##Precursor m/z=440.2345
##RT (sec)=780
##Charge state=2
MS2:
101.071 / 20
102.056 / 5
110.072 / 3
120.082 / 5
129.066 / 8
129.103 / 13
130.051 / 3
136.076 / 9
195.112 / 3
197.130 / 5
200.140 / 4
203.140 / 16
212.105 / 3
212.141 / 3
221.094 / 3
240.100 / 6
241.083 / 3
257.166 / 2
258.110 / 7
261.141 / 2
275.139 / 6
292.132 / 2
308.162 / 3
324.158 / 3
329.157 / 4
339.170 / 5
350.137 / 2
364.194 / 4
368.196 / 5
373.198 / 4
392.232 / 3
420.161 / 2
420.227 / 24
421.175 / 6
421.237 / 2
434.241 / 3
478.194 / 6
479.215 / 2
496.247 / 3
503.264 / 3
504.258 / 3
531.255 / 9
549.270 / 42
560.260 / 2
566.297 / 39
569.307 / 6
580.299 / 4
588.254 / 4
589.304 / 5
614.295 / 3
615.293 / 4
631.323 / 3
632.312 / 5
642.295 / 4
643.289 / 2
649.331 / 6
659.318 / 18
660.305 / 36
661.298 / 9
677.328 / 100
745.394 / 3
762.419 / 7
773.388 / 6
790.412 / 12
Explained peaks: 203.140: y2 | 200.140: b2 | 257.166: b3 | 420.227: b4 | 549.270: b5 | 275.139: b5²⁺ | 677.328: b6 | 339.170: b6²⁺ | 790.412: b7 | 531.255: b5-H2O | 659.318: b6-H2O | 660.305: b6-NH3 | 773.388: b7-NH3 | 392.232: a4 | 649.331: a6 | 762.419: a7 | 129.066: int. AG | 221.094: int. GY | 240.100: int. EQ-H2O | 258.110: int. EQ | 292.132: int. AGY | 350.137: int. GYE | 421.175: int. YEQ | 478.194: int. GYEQ | 101.071: immonium Q | 102.056: immonium E | 136.076: immonium Y
Match: KAGYEQIA
Match confidence: very high, 98%
Modified residues: none; Elemental formula: C39H62N10O13; Theoretical neutral mass: 878.4498 Da; Precursor error: +5.3 ppm; Share of listed intensity explained: 68%; Cleavages seen: 6 of 7; Protein match: Rubrerythrin (SAMN02745219_03239, A0A1M6LTK3); Measured neutral mass: 878.454 Da

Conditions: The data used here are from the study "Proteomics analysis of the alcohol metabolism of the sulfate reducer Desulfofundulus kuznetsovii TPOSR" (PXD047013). The sample material stems from Desulfofundulus sp. TPOSR. The sample: strain: TPOSR (DSM 110707); genome: GCF_011393055.1; material: cells; time: mid-exponential phase. The digesting enzyme was trypsin. Instrument = Orbitrap Exploris 480; fragmentation = HCD.